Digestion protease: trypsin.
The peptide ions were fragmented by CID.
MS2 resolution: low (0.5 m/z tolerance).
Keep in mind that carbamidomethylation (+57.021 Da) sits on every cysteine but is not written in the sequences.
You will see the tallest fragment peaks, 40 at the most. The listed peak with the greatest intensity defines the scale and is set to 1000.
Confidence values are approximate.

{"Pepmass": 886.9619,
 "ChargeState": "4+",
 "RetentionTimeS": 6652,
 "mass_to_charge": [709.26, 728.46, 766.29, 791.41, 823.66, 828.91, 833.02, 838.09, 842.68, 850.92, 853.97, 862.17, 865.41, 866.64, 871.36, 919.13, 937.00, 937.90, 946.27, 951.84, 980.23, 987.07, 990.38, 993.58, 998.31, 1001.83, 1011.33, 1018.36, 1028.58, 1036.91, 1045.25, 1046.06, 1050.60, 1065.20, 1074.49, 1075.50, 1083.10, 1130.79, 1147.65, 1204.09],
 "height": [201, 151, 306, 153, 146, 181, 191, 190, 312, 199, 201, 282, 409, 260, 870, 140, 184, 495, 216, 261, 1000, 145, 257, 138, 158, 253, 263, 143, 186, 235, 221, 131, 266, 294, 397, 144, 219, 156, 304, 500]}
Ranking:
* VEAPQALSENVLFGMGNPLLDISAVVDKDFLDK (prob. 90%)
Modifications: none
Chemical formula: C159H254N38O51S
Calculated monoisotopic mass: 3543.8171 Da
Error: +0.4 ppm
Share of listed intensity explained: 26%
Backbone bonds with an ion: 6 of 32
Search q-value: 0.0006
Peak annotations: y17 2+ (951.84) | y18 2+ (980.23) | y20 2+ (1074.49) | y21 2+ (1147.65) | y22 2+ (1204.09) | b7 (709.26) | b18-H2O 2+ (919.13)